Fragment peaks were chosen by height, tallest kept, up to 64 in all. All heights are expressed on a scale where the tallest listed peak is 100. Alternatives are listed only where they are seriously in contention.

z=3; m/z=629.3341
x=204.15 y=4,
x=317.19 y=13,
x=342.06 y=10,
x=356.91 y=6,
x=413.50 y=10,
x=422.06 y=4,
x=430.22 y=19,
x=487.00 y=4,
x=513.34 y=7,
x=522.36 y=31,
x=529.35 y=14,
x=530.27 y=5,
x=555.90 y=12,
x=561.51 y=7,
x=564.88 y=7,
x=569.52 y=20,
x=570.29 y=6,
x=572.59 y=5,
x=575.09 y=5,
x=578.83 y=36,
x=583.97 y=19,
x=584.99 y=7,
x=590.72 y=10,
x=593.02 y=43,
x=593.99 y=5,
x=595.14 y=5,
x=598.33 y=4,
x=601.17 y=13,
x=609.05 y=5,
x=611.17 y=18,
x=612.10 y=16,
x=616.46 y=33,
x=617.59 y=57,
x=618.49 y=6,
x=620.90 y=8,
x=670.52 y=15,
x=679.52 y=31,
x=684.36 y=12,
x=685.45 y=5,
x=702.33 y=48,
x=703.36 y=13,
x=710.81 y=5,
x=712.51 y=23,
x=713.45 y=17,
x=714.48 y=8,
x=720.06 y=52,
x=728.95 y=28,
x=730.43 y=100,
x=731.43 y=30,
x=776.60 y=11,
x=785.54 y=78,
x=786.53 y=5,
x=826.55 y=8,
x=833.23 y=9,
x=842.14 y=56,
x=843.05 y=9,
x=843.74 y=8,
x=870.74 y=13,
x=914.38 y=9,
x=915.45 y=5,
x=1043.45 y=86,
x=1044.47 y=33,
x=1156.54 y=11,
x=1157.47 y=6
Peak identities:
y2 +GK 204.15
y3 +L 317.19
y4 +I 430.22
y5 +V 529.35
y6 +S 616.46
y7 +N 730.43
y9++ +EI 487.00
y11++ +PD 593.02
b5 530.27
b6 +A 601.17
b7 +T 702.33
b9 +PD 914.38
b10 +E 1043.45
b10++ 522.36
b11 +I 1156.54
b11++ 578.83
b13++ +NS 679.52
b14++ +V 728.95
b15++ +I 785.54
b16++ +L 842.14
b17++ +G 870.74
y6-H2O 598.33
y7-H2O 712.51
y8-NH3 826.55
y11-H2O++ 583.97
b7-H2O 684.36
b14-H2O++ 720.06
b15-H2O++ 776.60
b13-H2O++ or y13-NH3++ 670.52
b7-H2O iso1 685.45
b7 iso1 703.36
y7 iso1 731.43
b9 iso1 915.45
b10 iso1 1044.47
b11 iso1 1157.47
First choice: VPGEFATPDEINSVILGK
Probability: 0.99
PTMs: none; Elemental formula: C85H136N20O28; Calculated mass: 1884.9833 Da; Mass error: -1.5 ppm; Cleavages seen: 12 of 17; Residues whose order the peaks leave open: V1-F5, P8-D9

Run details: Sample details: run type: fraction series; organism: Methanosaeta and Candidatus Velamenicoccus archaeovorus (enrichment culture); material: cells; medium: methanogenic medium with limonene as carbon source; fraction: gel slice 02. Proteins were subjected to digestion with trypsin. The peptide ions were fragmented by CID; the mass spectrometer was LTQ Orbitrap Velos. Fragment tolerance: 0.5 m/z.